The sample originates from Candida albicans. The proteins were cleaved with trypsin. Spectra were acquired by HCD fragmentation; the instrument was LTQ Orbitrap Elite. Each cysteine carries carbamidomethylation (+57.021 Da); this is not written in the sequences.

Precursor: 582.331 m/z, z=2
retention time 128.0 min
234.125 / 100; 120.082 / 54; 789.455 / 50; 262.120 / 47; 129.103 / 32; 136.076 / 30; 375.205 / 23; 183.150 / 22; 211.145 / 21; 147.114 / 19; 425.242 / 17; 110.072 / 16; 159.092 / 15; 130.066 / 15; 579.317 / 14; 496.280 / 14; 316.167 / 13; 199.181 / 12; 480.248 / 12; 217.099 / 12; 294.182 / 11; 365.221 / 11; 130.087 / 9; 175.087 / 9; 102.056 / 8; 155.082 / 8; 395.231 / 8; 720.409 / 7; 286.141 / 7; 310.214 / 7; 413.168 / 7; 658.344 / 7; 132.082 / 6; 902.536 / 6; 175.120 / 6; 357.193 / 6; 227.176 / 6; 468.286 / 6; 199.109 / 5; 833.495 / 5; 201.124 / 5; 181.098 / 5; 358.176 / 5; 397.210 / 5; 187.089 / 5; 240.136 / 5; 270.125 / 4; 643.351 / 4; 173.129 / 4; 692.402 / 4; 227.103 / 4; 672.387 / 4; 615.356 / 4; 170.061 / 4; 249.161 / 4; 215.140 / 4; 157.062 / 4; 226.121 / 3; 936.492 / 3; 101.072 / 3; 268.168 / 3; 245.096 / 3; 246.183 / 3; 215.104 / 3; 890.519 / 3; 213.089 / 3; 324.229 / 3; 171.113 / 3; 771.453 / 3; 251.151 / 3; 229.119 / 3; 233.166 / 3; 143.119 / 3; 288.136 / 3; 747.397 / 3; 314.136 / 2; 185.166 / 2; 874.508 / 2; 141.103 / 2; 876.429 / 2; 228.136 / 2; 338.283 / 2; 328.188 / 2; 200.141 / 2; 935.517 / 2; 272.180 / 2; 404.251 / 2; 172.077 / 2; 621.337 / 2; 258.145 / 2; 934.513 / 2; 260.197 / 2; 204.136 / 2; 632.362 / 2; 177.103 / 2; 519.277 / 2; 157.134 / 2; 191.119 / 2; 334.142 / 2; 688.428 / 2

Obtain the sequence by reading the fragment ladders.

The uncharged mass of the precursor at m/z 582.331 (2+) is 1162.647 Da.

y ladder, starting at 19.018 for water plus a proton, read from the C-terminus:
y1 147.114: +128.096 = K
y2 294.182: +147.068 = F
y3 365.221: +71.039 = A
y4 480.248: +115.027 = D
y5 579.317: +99.069 = V
y6 692.402: +113.085 = L/I
y7 789.455: +97.053 = P
y8 902.536: +113.081 = L/I
Beyond the last y ion, up to the whole peptide (MH+): 261.12 = tentatively F + N, order unknown

b series, read from the N-terminus, beginning at a proton (1.007):
b2 262.120: +261.113 = tentatively F + N, order unknown
b3 375.205: +113.085 = L/I

So far the sequence reads [261.113 Da]LPLVDAFK, with masses in place of the unread parts. Leu and Ile weigh the same, so both are written L.

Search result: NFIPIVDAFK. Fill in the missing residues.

261.113 Da is NF, whose residues add up to 261.111.
Whole peptide: calculated 1162.639 Da, measured 1162.647.

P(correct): 0.99
Labelled peaks:
- 120.08: imm(F)
- 129.10: y1-H2O
- 130.09: y1-NH3
- 147.11: y1
- 183.15: int. IP-CO
- 211.15: int. IP
- 215.10: int. VD
- 234.13: a2
- 245.10: b2-NH3
- 262.12: b2
- 286.14: int. VDA
- 294.18: y2
- 310.21: int. PIV
- 324.23: int. IPI
- 328.19: int. IVD
- 334.14: int. DAF
- 357.19: b3-H2O
- 358.18: b3-NH3
- 365.22: y3
- 375.21: b3
- 395.23: y7²⁺
- 425.24: int. PIVD
- 480.25: y4
- 496.28: int. PIVDA
- 579.32: y5
- 643.35: int. PIVDAF
- 692.40: y6
- 789.46: y7
- 902.54: y8